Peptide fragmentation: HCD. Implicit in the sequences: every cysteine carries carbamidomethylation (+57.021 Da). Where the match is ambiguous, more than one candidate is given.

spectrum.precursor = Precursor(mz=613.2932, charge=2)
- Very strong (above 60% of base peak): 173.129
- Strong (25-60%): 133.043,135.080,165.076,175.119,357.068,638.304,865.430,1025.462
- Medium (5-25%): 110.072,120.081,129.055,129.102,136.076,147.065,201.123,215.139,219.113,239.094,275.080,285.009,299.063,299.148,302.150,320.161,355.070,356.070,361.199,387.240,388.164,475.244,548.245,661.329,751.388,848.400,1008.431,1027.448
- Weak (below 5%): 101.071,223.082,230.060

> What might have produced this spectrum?
SLCNLYNWR [high, 99%]

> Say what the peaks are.
a2 = 173.129, C(cam) immonium = 133.043, y4 = 638.304, y7 = 1025.462, y6 = 865.430, y1 = 175.119, y5 = 751.388, CN internal = 275.080, y3 = 475.244, Y immonium = 136.076, b2 = 201.123, y2 = 361.199, LCN internal = 388.164, y7-NH3 = 1008.431, y6-NH3 = 848.400

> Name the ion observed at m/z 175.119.
m/z 175.119 is due to y1, that is, the last residue (R), charge 1+.

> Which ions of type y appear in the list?
y1, y2, y3, y4, y5, y6 and y7.

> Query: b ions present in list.
b2.

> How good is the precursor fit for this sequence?
The error is +0.7 ppm relative to the theoretical m/z of 613.2928.